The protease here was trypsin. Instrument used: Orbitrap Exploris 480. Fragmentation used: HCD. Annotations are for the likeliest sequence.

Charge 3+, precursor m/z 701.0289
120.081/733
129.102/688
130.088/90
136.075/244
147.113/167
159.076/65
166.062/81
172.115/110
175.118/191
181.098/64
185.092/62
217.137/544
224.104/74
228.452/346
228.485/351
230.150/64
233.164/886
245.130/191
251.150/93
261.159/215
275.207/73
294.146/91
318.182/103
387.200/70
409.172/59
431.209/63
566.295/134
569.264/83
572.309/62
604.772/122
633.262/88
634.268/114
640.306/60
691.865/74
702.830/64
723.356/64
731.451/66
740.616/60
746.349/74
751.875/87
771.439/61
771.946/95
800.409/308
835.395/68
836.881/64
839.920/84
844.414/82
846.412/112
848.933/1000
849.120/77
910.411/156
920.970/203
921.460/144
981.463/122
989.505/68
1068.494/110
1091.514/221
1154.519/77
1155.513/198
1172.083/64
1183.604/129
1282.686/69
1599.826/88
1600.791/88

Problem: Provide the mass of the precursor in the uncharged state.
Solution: That works out to 2100.065 Da: (m/z − 1.00728) × 3.

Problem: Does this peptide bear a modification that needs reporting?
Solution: No, nothing to report.

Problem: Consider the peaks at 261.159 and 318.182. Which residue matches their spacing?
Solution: Taking the difference yields 57.023, in agreement with glycine (G), residue mass 57.021.

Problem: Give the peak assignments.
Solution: 147.113 -> y1; 275.207 -> y2; 731.451 -> y7; 1183.604 -> y11; 1282.686 -> y12; 751.875 -> y14++; 1599.826 -> y15; 800.409 -> y15++; 848.933 -> y16++; 920.970 -> y18++; 261.159 -> b2; 318.182 -> b3; 129.102 -> y1-H2O; 130.088 -> y1-NH3; 839.920 -> y16-H2O++; 387.200 -> b4-H2O; 233.164 -> a2; 185.092 -> internal SP; 230.150 -> internal TK; 120.081 -> immonium F; 136.075 -> immonium Y

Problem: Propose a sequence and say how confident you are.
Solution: FIGSPPGYVGHEEGGQLTKK (confidence 99%)

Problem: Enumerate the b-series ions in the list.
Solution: b2 and b3.